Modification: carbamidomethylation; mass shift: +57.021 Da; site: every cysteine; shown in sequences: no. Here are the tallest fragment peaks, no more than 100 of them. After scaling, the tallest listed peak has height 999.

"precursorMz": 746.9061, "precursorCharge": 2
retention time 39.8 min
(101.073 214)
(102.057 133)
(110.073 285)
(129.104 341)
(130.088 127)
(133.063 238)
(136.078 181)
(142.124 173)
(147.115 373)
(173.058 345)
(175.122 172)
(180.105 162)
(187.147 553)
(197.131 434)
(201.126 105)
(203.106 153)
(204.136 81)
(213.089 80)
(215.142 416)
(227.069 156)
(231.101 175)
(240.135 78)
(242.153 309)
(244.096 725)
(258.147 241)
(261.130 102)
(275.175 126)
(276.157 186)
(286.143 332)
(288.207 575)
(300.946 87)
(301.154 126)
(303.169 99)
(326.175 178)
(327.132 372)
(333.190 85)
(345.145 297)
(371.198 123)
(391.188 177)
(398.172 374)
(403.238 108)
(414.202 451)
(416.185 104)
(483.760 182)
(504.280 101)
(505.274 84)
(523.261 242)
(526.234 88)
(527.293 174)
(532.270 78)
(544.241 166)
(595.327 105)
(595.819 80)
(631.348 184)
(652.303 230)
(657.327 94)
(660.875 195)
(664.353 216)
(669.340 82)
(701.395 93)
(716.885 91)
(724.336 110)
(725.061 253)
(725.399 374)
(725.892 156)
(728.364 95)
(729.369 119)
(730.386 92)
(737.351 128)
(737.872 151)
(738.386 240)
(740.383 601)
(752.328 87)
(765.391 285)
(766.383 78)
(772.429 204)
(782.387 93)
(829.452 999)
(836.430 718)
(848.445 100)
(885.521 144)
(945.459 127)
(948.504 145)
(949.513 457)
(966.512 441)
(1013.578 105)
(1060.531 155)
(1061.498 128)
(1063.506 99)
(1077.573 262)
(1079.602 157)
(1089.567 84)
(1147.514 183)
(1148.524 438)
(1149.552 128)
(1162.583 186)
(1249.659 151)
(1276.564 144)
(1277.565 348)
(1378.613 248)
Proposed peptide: [Carbamyl]-EIQIHPTVQQEK (confidence 0.90)
Calculated mass: 1491.7682 Da
Mass error: +19.7 ppm
Explained intensity: 28%
Measured neutral mass: 1491.798 Da
Peak identities:
101.073 → Q immonium
102.057 → E immonium
110.073 → H immonium
129.104 → y(1)-H2O+
130.088 → y(1)-NH3+
147.115 → y(1)+
173.058 → b(1)+
258.147 → a(2)+
276.157 → y(2)+
286.143 → b(2)+
414.202 → b(3)+
483.760 → y(8)++
527.293 → b(4)+
595.327 → y(10)-H2O++
595.819 → y(10)-NH3++
631.348 → y(5)+
660.875 → y(11)++
664.353 → b(5)+
738.386 → precursor-NH3++
829.452 → y(7)+
948.504 → y(8)-H2O+
966.512 → y(8)+
1079.602 → y(9)+

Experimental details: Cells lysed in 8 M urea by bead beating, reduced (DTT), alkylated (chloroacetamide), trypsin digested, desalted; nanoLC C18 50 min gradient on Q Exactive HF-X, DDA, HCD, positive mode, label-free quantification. Experimental condition: material: bacterial cells; medium: meat simulation medium; time: exponential growth phase. The proteins were cleaved with trypsin. Instrument and fragmentation method: Q Exactive HF-X, HCD.